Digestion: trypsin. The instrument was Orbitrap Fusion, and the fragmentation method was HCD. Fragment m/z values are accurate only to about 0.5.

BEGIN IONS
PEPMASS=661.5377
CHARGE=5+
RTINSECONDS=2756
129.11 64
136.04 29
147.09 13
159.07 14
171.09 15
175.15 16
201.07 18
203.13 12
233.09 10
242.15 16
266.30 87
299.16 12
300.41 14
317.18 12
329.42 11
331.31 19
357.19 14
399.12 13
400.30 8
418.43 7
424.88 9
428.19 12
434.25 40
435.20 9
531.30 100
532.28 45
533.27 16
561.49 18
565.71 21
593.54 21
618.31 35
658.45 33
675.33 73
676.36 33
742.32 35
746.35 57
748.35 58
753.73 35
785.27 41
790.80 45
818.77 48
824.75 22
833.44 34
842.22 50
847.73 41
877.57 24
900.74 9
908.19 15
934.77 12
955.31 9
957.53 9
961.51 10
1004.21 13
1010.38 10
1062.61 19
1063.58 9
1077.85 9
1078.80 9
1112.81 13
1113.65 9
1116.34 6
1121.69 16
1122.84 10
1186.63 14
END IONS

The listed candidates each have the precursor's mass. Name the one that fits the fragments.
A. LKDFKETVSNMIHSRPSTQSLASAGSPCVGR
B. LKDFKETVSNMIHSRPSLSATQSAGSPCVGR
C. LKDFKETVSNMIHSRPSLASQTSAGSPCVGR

It is C, LKDFKETVSNMIHSRPSLASQTSAGSPCVGR.

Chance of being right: 98%
Ions assigned: 531.30 = y5, 266.30 = y5^2+, 675.33 = y7, 748.35 = b20^3+, 746.35 = y8, 532.28 = y5 iso1, 790.80 = b21^3+, 434.25 = y4, 618.31 = y6, 833.44 = y9, 676.36 = y7 iso1, 824.75 = b22^3+, 331.31 = y3, 1062.61 = y11, 242.15 = b2, 1121.69 = b20^2+, 175.15 = y1, 357.19 = b3, 1112.81 = b20-H2O^2+, 317.18 = b5^2+, 961.51 = b8, 1063.58 = y11 iso1, 435.20 = y4 iso1, 957.53 = b27^3+